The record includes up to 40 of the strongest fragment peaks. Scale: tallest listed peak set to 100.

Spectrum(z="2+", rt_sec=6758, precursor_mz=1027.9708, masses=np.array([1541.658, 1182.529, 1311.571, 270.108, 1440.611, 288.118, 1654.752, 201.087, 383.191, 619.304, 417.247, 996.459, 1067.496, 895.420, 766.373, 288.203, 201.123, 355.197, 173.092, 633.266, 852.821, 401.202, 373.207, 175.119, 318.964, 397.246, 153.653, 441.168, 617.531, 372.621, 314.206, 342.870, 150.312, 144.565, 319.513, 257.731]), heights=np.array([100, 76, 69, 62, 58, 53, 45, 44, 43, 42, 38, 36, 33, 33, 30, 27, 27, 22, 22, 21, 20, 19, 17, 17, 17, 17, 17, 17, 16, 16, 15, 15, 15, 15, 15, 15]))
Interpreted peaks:
173.09,a_2
175.12,y_1
201.09,b_2
201.12,int SL
270.11,b_3-18
288.12,b_3
288.20,y_2
314.21,int SLL
373.21,a_4
383.19,b_4-18
401.20,b_4
417.25,y_3
619.30,y_5
766.37,y_6
895.42,y_7
996.46,y_8
1067.50,y_9
1182.53,y_10
1311.57,y_11
1440.61,y_12
1541.66,y_13
1654.75,y_14
Plausible peptides:
* AESLLTEEDATEFSDELR [secure, 99%]
Modifications: none
Precursor mass error: -2.8 ppm
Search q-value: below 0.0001
Neutral mass: 2053.927 Da

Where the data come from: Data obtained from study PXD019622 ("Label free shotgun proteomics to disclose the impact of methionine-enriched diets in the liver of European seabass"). Material from Dicentrarchus labrax was analysed. Experimental condition: material: liver; time: 85 days of feeding. enzyme=trypsin. Instrument = Q Exactive.